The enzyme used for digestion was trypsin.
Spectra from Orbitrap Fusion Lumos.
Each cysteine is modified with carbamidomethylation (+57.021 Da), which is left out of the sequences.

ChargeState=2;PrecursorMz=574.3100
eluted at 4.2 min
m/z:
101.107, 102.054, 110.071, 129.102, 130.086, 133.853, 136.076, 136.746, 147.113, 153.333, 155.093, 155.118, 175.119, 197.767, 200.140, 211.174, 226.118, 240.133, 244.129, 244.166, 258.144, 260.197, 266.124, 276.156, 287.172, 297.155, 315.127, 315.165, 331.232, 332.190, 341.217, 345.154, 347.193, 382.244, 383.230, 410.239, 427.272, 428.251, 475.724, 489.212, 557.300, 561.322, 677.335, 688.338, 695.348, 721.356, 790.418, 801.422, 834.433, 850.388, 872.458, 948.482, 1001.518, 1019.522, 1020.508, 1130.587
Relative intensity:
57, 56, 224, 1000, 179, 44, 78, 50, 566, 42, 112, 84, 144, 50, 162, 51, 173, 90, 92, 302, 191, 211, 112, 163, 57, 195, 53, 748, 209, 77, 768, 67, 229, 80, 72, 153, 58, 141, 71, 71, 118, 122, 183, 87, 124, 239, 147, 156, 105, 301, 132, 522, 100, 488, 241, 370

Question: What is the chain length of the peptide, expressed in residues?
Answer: 10 residues in total.

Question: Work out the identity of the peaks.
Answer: 147.113 is y1, 276.156 is y2, 347.193 is y3, 561.322 is y5, 721.356 is y6, 834.433 is y7, 948.482 is y8, 1019.522 is y9, 200.140 is b2, 427.272 is b4, 688.338 is b6, 801.422 is b7, 872.458 is b8, 1001.518 is b9, 129.102 is y1-H2O, 130.086 is y1-NH3, 258.144 is y2-H2O, 297.155 is b3-NH3, 410.239 is b4-NH3, 101.107 is a1, 489.212 is internal NLCT, 102.054 is imm(E)

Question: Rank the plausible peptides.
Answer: KANLCTLAEK
ID confidence: confident, 99%
Not ruled out: none

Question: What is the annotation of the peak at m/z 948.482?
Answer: m/z 948.482 represents y8, namely the last 8 residues (NLCTLAEK), charge 1+.

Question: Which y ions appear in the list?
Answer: y1, y2, y3, y5, y6, y7, y8 and y9.